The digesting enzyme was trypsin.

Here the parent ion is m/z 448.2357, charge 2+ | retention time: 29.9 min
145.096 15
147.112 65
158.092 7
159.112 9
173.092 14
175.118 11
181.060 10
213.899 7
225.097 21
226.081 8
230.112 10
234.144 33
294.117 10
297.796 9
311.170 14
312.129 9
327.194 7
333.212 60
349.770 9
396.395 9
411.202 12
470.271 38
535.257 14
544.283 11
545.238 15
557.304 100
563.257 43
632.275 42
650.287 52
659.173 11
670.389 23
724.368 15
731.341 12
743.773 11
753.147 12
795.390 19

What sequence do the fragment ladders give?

The precursor ion at m/z 448.2357 carries charge 2+, so its neutral mass is 894.457 Da.

Start at 19.018 (water plus a proton) and follow the y series from the C-terminus:
y1 147.112: +128.094 = K
y3 333.212: +186.100 = a gap, perhaps S + V
y4 470.271: +137.059 = H
y5 557.304: +87.033 = S
y6 670.389: +113.085 = L/I
Last y ion to MH+: 225.08 = a gap of unknown composition

The b series goes from the N-terminus, and its starting value is a proton (1.007):
b(n) 226.081: +225.074 = a gap of unknown composition
b(n) 563.257: +337.176 = a gap of unknown composition
b(n) 650.287: +87.030 = S
Step from the final b ion to the whole peptide (MH+ - H2O): 227.17 = a gap, perhaps K + V

From b 650.287, y 147.112 and the neutral mass: 99.07 = V

Reading, N- to C-terminus: {225.074}LSHSVK (unresolved stretches are given as masses). L is written for L/I.

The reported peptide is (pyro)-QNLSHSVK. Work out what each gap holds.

(pyro)-QN accounts for the 225.074 gap (calc. 225.075).
Its calculated mass is 894.456 Da, and the precursor gives 894.457.

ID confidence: very strong, 99%
Peak annotations:
  147.112 y1
  225.097 internal SH
  226.081 b2
  294.117 internal SHS-H2O
  311.170 a3
  312.129 internal SHS
  333.212 y3
  470.271 y4
  535.257 a5
  545.238 b5-H2O
  557.304 y5
  563.257 b5
  632.275 b6-H2O
  650.287 b6
  670.389 y6
  731.341 b7-H2O